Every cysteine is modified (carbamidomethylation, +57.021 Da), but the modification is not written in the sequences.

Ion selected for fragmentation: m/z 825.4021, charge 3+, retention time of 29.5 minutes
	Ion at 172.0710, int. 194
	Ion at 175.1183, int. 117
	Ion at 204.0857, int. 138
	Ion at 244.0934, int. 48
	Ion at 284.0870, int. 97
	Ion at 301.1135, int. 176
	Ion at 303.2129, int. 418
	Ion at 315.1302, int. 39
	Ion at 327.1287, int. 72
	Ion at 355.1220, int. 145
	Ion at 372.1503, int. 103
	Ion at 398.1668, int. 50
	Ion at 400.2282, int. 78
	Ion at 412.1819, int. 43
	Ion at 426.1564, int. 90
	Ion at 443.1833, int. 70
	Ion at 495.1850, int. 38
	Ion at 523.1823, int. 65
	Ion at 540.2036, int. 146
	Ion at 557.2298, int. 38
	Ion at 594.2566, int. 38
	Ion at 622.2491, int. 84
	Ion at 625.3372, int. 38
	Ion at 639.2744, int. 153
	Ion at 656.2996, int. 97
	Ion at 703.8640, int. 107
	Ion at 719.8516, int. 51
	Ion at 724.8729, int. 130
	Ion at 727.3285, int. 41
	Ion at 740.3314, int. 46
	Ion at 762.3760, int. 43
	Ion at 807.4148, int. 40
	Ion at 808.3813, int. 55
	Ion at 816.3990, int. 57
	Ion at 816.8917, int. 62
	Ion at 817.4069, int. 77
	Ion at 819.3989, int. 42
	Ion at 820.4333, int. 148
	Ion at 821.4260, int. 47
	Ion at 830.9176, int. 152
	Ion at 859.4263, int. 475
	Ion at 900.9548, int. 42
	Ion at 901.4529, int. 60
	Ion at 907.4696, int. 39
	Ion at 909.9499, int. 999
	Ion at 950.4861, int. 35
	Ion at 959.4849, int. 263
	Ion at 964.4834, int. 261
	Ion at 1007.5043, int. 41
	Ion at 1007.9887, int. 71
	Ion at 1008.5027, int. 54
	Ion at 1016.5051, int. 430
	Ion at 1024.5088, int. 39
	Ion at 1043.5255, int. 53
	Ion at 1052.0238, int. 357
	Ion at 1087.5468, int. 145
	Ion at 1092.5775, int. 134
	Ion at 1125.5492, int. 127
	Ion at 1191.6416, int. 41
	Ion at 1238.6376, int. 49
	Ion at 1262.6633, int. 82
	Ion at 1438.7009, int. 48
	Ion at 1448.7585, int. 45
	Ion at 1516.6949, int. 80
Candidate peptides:
1. GNEAANVTGPDGEAVKGSPYAADKR (0.99)
PTMs: none; Calculated monoisotopic mass: 2473.1833 Da; Cleavages seen: 15 of 24; Neutral mass: 2473.184 Da; Stretches of unproven order: G1-N2, P10-D11, G12-A14, G17-S18, P19-D23
Explained peaks:
b2 172.0710
y1 175.1183
b3-NH3 284.0870
b3 301.1135
y2 303.2129
int. NEA 315.1302
int. GPDG 327.1287
b4-NH3 355.1220
b4 372.1503
y3-H2O 400.2282
b5-NH3 426.1564
b5 443.1833
b6-NH3 540.2036
b6 557.2298
b7-NH3 639.2744
b7 656.2996
y14 2+ 724.8729
precursor-H2O 3+ 819.3989
y7 820.4333
y16 2+ 830.9176
y17 2+ 859.4263
y18 2+ 909.9499
y19-H2O 2+ 950.4861
y19 2+ 959.4849
y9 964.4834
y20-H2O 2+ 1007.5043
y20-NH3 2+ 1007.9887
y20 2+ 1016.5051
y21 2+ 1052.0238
y22 2+ 1087.5468
y10 1092.5775
y11 1191.6416
Looks chimeric with: ENPAITDSTASYKPR/2 at m/z 825.41, with b2 244.0934, b4 412.1819, y9 1024.5088, y10 1125.5492, y11 1238.6376

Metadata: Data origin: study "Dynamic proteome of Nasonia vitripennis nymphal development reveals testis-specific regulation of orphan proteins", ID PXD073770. In terms of species, the sample is from Nasonia vitripennis. Enzymatic digestion was performed using trypsin. Measurements were performed with Q Exactive HF as the instrument.